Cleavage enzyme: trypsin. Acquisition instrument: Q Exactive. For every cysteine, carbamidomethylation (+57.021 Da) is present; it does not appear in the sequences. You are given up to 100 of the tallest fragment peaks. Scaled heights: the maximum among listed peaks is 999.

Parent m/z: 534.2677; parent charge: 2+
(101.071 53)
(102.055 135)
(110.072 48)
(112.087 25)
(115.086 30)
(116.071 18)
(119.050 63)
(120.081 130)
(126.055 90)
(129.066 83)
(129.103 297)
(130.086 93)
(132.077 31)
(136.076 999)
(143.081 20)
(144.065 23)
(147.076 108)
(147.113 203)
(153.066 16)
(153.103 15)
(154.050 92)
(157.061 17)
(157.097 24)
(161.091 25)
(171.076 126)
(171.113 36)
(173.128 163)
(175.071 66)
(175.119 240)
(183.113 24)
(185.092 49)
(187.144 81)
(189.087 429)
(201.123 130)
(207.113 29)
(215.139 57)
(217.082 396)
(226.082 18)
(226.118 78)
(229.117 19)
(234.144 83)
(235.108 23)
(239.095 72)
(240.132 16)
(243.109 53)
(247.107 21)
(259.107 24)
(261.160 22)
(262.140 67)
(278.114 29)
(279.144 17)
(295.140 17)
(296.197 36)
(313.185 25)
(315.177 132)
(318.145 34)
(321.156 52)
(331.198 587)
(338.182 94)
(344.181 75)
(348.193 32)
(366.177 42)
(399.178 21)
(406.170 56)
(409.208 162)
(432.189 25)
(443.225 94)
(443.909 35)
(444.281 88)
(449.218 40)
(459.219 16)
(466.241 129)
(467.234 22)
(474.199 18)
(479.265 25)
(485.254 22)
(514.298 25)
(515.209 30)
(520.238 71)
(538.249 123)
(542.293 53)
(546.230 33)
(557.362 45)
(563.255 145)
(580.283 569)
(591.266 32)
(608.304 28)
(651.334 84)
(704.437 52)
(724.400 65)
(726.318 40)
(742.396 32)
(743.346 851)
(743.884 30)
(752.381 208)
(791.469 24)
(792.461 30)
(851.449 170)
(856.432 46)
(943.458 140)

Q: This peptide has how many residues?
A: Peptide length = 9 residues.

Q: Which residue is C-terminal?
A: Lysine (K)

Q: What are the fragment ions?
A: y1 +K = 147.113, y2 +D = 262.140, y3 +F = 409.208, y4 +E = 538.249, y5 +I = 651.334, y6 +T = 752.381, y7 +V = 851.449, b2 +SE = 217.082, y1-18 = 129.103, y1-17 = 130.086, y4-18 = 520.238, a2 = 189.087, internal TIE = 344.181, Imm-E = 102.055, Imm-F = 120.081

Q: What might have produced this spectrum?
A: SEVTIEFDK
Probability: 99%
Next best: none
Apparently also in the isolation window: ANKEVLSIYNQYR/3 at m/z 533.28, with y1 = 175.119, y2 = 338.182, b4 = 443.225, y3 = 466.241, b5 = 542.293, y4 = 580.283, y5 = 743.346, y6 = 856.432, y7 = 943.458